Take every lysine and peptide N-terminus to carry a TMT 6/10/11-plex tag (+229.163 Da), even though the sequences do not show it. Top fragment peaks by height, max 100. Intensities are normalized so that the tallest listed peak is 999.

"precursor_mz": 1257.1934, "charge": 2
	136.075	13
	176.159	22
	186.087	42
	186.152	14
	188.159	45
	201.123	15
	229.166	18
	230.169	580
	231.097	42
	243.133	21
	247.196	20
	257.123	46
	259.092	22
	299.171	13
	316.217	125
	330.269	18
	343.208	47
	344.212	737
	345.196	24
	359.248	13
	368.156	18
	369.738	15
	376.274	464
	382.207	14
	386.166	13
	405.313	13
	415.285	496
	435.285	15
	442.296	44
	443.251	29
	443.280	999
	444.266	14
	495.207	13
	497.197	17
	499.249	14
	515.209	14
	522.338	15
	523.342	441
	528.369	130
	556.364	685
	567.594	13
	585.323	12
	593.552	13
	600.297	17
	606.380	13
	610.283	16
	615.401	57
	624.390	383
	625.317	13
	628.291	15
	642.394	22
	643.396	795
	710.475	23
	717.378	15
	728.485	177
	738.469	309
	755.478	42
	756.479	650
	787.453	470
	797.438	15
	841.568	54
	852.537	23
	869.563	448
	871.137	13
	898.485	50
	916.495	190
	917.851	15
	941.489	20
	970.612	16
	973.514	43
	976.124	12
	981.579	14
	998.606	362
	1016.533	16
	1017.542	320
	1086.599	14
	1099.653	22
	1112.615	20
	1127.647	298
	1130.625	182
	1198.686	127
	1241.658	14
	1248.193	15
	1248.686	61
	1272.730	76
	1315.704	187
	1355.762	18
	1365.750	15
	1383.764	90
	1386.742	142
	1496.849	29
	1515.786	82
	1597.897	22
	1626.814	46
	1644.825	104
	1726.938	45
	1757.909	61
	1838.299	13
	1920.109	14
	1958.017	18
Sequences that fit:
1. NVISLIEEAGQITEYTFK [very strong, 99%]
Modified residues: only the fixed ones | Theoretical neutral mass: 2512.3831 Da | Share of listed intensity explained: 93% | Cleavages seen: 16 of 17 | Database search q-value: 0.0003 | Observed mass: 2512.372 Da | Residues whose order the peaks leave open: G10-Q11
Ion assignments: [(136.075, "imm Y"), (186.087, "int(GQ)"), (201.123, "int(IS)"), (230.169, "tag ion"), (231.097, "int(TE)"), (243.133, "int(IE)"), (257.123, "int(AGQ)"), (259.092, "int(EE)"), (299.171, "int(GQI)"), (316.217, "a1+"), (344.212, "b1+"), (359.248, "y1-NH3+"), (376.274, "y1+"), (386.166, "int(EAGQ)"), (415.285, "a2+"), (443.251, "int(SLIE)"), (443.280, "b2+"), (495.207, "int(TEYT)"), (523.342, "y2+"), (528.369, "a3+"), (556.364, "b3+"), (606.380, "y3-H2O+"), (615.401, "a4+"), (624.390, "y3+"), (643.396, "b4+"), (728.485, "a5+"), (738.469, "b5-H2O+"), (756.479, "b5+"), (787.453, "y4+"), (841.568, "a6+"), (852.537, "b6-NH3+"), (869.563, "b6+"), (898.485, "y5-H2O+"), (916.495, "y5+"), (970.612, "a7+"), (981.579, "b7-NH3+"), (998.606, "b7+"), (1017.542, "y6+"), (1099.653, "a8+"), (1112.615, "y7-H2O+"), (1127.647, "b8+"), (1130.625, "y7+"), (1198.686, "b9+"), (1241.658, "y8-NH3+"), (1248.193, "parent-H2O++"), (1248.686, "parent-NH3++"), (1315.704, "y9+"), (1355.762, "a11+"), (1365.750, "b11-H2O+"), (1383.764, "b11+"), (1386.742, "y10+"), (1496.849, "b12+"), (1515.786, "y11+"), (1597.897, "b13+"), (1626.814, "y12-H2O+"), (1644.825, "y12+"), (1726.938, "b14+"), (1757.909, "y13+"), (1958.017, "y15+")]

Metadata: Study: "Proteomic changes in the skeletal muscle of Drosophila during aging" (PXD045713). The sample is from Drosophila melanogaster. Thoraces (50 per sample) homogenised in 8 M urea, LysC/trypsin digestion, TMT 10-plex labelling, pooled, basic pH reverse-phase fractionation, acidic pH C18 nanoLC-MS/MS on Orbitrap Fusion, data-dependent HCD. Recorded for this sample: run type: fraction series; strain: w1118; material: thorax (skeletal muscle), male; mixed conditions: age 1 week and 8 weeks; fraction: 3. Proteins were subjected to digestion with trypsin. MS2 spectra: HCD, acquired on Orbitrap Fusion.